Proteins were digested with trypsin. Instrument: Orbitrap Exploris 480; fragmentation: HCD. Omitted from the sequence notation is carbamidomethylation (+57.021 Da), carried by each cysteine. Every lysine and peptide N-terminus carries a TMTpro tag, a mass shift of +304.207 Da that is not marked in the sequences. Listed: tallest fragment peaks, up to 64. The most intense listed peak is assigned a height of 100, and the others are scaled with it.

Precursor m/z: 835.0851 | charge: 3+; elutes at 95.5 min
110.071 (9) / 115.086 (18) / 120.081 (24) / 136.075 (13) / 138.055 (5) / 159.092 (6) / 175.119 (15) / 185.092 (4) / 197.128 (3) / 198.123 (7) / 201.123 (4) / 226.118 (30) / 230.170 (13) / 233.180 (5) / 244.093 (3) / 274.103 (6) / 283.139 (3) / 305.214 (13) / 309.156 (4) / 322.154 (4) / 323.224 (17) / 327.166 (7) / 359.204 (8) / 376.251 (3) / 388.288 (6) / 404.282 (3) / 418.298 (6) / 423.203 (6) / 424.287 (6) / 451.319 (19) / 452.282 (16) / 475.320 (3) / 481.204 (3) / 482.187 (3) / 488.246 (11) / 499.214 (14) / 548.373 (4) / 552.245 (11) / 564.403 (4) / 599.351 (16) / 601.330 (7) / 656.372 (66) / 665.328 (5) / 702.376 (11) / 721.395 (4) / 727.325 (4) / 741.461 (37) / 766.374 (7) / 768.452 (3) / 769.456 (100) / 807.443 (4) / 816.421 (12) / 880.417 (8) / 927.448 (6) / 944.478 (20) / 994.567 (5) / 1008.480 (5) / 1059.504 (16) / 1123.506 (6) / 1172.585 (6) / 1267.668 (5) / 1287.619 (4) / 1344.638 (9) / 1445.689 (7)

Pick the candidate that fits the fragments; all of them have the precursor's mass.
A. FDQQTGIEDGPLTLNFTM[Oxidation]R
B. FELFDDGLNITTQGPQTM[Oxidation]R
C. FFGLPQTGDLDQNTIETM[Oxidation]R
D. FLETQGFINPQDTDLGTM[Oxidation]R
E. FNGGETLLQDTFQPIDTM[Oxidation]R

C
Ion matches (b and y): 4 for A, 4 for B, 15 for C, 4 for D and 4 for E.

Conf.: secure
Ions assigned: 175.119: y1 | 322.154: y2 | 423.203: y3 | 552.245: y4 | 665.328: y5 | 766.374: y6 | 880.417: y7 | 1008.480: y8 | 1123.506: y9 | 452.282: b1 | 599.351: b2 | 656.372: b3 | 769.456: b4 | 994.567: b6 | 1267.668: b9 | 359.204: y3-CH4SO | 488.246: y4-CH4SO | 601.330: y5-CH4SO | 702.376: y6-CH4SO | 816.421: y7-CH4SO | 944.478: y8-CH4SO | 1059.504: y9-CH4SO | 1172.585: y10-CH4SO | 1287.619: y11-CH4SO | 1344.638: y12-CH4SO | 1445.689: y13-CH4SO | 424.287: a1 | 741.461: a4 | 198.123: int. PQ-CO | 226.118: int. PQ | 244.093: int. DQ | 274.103: int. TGD | 309.156: int. PQT-H2O | 327.166: int. PQT | 499.214: int. PQTGD | 120.081: immonium F | 305.214: intact tag